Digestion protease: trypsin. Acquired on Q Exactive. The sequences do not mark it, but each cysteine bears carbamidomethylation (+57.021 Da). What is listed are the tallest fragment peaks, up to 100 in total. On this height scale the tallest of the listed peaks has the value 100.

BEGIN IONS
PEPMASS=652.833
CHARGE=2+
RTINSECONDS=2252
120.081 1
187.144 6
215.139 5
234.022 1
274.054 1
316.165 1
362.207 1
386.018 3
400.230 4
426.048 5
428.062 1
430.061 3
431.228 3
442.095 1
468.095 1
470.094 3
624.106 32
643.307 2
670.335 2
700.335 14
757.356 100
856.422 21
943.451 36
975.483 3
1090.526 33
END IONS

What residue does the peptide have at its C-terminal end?
That is arginine (R).

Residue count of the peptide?
It contains 14 residues.

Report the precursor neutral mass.
1303.651 Da [(m/z − 1.00728) × 2].

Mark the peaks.
757.356 = y9, 943.451 = y11, 1090.526 = y12, 856.422 = y10, 700.335 = y8, 187.144 = a2, 215.139 = b2, 400.230 = y4, 431.228 = b4-H2O, 643.307 = y7, 362.207 = b3, 120.081 = imm F

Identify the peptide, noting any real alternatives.
TLFSVGGGGEGPAR
Match confidence: very strong
Competing matches: none found

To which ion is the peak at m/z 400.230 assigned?
Ion y4 is the peak at m/z 400.230: the last 4 residues (GPAR), charge 1+.

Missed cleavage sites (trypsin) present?
No, none.

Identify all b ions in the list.
b2 and b3.